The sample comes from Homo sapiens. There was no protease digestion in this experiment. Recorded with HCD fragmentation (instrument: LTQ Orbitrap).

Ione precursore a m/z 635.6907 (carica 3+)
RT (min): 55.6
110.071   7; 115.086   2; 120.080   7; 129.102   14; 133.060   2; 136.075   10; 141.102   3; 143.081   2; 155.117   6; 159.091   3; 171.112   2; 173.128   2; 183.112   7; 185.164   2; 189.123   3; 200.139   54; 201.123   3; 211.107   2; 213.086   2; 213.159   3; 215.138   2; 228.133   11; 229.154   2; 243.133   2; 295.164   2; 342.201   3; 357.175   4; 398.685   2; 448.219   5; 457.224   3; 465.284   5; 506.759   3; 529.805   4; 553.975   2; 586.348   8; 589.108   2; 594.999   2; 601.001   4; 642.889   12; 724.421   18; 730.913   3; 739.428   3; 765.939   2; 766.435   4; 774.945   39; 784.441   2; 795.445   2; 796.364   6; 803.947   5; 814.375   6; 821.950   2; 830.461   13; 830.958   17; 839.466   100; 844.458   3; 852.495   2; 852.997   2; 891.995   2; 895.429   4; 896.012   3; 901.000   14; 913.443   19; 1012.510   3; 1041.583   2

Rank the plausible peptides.
NIETYLLEKSRAIRQA, probability 99%

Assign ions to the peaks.
136.075 [imm(Y)], 200.139 [a2], 211.107 [b2-17], 215.138 [internal-IE-28], 228.133 [b2], 243.133 [internal-IE], 357.175 [b3], 465.284 [y8^2+], 529.805 [y9^2+], 586.348 [y10^2+], 642.889 [y11^2+], 724.421 [y12^2+], 765.939 [y13-18^2+], 774.945 [y13^2+], 784.441 [y7-17], 830.461 [y14-18^2+], 830.958 [y14-17^2+], 839.466 [y14^2+], 896.012 [y15^2+], 1041.583 [y9-17]

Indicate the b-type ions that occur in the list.
b2 and b3.